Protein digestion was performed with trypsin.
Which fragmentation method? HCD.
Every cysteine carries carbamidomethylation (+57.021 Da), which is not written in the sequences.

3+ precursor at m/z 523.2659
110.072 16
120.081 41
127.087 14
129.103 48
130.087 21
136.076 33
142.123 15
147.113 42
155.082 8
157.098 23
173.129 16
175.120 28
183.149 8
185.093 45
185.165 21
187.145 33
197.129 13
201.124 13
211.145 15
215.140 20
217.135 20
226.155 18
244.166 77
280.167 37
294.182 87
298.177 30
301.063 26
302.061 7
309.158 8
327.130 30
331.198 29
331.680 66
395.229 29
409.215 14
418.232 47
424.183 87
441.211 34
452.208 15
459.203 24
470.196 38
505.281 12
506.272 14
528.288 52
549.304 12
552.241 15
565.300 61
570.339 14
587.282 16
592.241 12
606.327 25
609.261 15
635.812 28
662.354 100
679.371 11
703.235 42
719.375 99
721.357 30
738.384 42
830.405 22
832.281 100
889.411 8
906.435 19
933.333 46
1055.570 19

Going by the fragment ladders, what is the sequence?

Precursor m/z 523.2659, charge 3+, neutral mass 1566.776 Da.

y-ion ladder, read starting at the C-terminus, from H2O plus a proton (19.018):
y1 147.113: +128.095 = K
y2 244.166: +97.053 = P
y3 331.198: +87.032 = S
y4 418.232: +87.034 = S
y5 565.300: +147.068 = F
y6 662.354: +97.054 = P
y7 719.375: +57.021 = G
Spacing between the final y ion and MH+: 848.41 = a gap that this step does not resolve

b series | from N-terminus | start H+ (1.007):
b2 185.093: +184.086 = a gap (could be P + S, in either order)
b3 298.177: +113.084 = L/I
b4 395.229: +97.052 = P
b6 549.304: +154.075 = a gap (could be G + P, in either order)
b7 606.327: +57.023 = G
b8 721.357: +115.030 = D
b10 906.435: +185.078 = a gap (could be A + N, or G + Q, in either order)

Between the cleavages of b 721.357 and y 719.375, by the precursor mass: 128.06 = Q

What the steps support is <184.086>LP<154.075>GDQGPFSSPK; they leave the rest open. I and L are not distinguished.

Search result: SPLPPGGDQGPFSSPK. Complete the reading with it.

SP accounts for the 184.086 gap (calc. 184.085).
PG accounts for the 154.075 gap (calc. 154.074).
Its calculated mass is 1566.768 Da, and the precursor gives 1566.776.

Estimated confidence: 0.98
Peak identities:
147.113 → y1
244.166 → y2
331.198 → y3
418.232 → y4
565.300 → y5
662.354 → y6
331.680 → y6^2+
719.375 → y7
587.282 → y12^2+
635.812 → y13^2+
185.093 → b2
298.177 → b3
395.229 → b4
549.304 → b6
606.327 → b7
721.357 → b8
906.435 → b10
129.103 → y1-18
130.087 → y1-17
226.155 → y2-18
830.405 → y8-17
280.167 → b3-18
889.411 → b10-17
157.098 → a2
127.087 → int(PG-28)
155.082 → int(PG)
183.149 → int(PL-28)
211.145 → int(PL)
309.158 → int(PPGG)
327.130 → int(PGGD)
424.183 → int(PPGGD)
552.241 → int(PPGGDQ)
120.081 → immonium F